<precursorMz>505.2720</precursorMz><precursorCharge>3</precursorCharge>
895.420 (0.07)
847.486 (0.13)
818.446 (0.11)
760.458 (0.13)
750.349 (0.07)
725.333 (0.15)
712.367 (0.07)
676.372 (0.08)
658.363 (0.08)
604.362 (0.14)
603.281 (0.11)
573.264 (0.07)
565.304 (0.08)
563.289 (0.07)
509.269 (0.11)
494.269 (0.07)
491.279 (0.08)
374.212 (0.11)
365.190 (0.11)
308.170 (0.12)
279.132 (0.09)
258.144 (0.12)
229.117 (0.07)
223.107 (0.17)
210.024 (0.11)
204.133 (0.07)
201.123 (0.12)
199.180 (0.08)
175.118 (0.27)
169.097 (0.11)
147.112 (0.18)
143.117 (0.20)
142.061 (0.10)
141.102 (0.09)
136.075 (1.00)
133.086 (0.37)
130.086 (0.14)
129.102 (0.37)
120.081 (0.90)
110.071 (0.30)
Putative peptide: GIH(cam)PTIISESFQK (0.40); alternatively (cam)-GIHPTIISESFQK (0.30)
Measured neutral mass: 1512.794 Da
Matched peaks (top candidate): 110.071 -> immonium H, 120.081 -> immonium F, 129.102 -> y(1)-H2O, 130.086 -> y(1)-NH3, 143.117 -> a(2), 147.112 -> y(1), 258.144 -> y(2)-NH3, 365.190 -> b(3), 509.269 -> y(4), 563.289 -> b(5), 658.363 -> b(6)-H2O, 676.372 -> b(6)

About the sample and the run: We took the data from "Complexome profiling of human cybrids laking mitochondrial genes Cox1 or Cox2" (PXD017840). The sample was taken from Homo sapiens. Conditions of this sample: run type: fraction series; strain: 143B osteosarcoma-derived cybrid; genotype: lacking mitochondrial MT-CO1 (Cox1); extract: blue-native gel slice, in-gel tryptic digest; fraction: 37. The protease used was trypsin. MS2 spectra: HCD, acquired on Q Exactive.